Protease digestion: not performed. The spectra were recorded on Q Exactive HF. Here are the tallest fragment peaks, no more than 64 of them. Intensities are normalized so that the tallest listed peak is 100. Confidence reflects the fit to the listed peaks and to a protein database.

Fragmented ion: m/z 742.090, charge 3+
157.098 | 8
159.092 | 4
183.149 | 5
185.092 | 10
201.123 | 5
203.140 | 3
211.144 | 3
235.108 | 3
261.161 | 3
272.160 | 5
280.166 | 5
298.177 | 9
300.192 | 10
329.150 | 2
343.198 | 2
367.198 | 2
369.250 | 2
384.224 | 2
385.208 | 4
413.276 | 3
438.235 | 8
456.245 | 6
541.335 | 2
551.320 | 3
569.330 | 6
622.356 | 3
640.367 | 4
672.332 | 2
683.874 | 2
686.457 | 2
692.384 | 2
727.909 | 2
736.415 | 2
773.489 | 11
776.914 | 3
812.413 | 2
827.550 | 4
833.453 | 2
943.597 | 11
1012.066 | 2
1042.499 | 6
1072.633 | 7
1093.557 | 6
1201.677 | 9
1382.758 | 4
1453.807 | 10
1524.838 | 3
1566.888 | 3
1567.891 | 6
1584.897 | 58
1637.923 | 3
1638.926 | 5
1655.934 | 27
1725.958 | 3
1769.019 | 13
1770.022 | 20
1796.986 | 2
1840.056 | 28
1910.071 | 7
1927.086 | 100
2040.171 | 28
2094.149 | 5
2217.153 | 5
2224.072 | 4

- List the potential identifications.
    SPISALAPTGKEEGLSTRLLAL 99%

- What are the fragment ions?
  y19: 1927.086
y15: 1584.897
y20: 2040.171
y18: 1840.056
y16: 1655.934
y17 M+1: 1770.022
y17: 1769.019
y7: 773.489
y9: 943.597
b2: 185.092
y11: 1201.677
b3: 298.177
b5-H2O: 438.235
a2: 157.098
y10: 1072.633
y19-NH3: 1910.071
y15-H2O M+1: 1567.891
b6: 569.330
b5: 456.245
int. IS: 201.123
b3-H2O: 280.166
int. PI-CO: 183.149
y16-H2O M+1: 1638.926
int. ISA: 272.160
b7: 640.367
b4: 385.208
b7-H2O: 622.356
int. PI: 211.144
y15-H2O: 1566.888
y2: 203.140
b6-H2O: 551.320
y16-H2O: 1637.923
int. PTGK: 384.224
y6: 686.457
b4-H2O: 367.198
int. SALA: 343.198
a6: 541.335
precursor-NH3^3: 736.415

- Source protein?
  Vesicle-associated membrane protein-associated protein B/C (VAPB, O95292), residues 206 to 227.

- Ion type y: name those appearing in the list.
  y2, y6, y7, y9, y10, y11, y15, y16, y17, y18, y19 and y20.

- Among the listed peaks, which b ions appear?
  b2, b3, b4, b5, b6 and b7.

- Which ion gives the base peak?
  m/z 1927.086: y19, the last 19 residues (SALAPTGKEEGLSTRLLAL), charge 1+.